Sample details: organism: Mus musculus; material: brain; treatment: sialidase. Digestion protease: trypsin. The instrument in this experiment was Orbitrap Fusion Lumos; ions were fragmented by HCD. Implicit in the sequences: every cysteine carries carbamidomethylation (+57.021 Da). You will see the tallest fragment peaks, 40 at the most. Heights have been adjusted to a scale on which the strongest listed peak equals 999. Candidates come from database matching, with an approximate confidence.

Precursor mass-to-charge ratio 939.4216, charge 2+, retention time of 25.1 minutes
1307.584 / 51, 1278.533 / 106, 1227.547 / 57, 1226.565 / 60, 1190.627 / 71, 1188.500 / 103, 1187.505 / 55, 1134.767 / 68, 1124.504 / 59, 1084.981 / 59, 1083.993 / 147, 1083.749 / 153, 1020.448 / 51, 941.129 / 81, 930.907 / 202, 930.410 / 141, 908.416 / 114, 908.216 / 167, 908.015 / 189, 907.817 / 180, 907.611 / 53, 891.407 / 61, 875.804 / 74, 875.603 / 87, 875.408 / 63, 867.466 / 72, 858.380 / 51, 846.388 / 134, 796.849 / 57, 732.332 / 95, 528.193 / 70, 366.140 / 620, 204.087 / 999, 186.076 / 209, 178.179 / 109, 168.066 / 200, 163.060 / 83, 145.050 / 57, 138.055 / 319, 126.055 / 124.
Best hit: GEVEGKEEEEQETQEK
Confidence: strong, 90%
Chemical formula: C75H120N20O36
Explained intensity: 16%
Backbone bonds with an ion: 6 of 15
Organism: Mus musculus
Marked peaks:
y12(2+)	732.332
y13(2+)	796.849
y14(2+)	846.388
b8	858.380
y7	891.407
p-H2O(2+)	930.410
p-NH3(2+)	930.907
y8	1020.448
y10	1278.533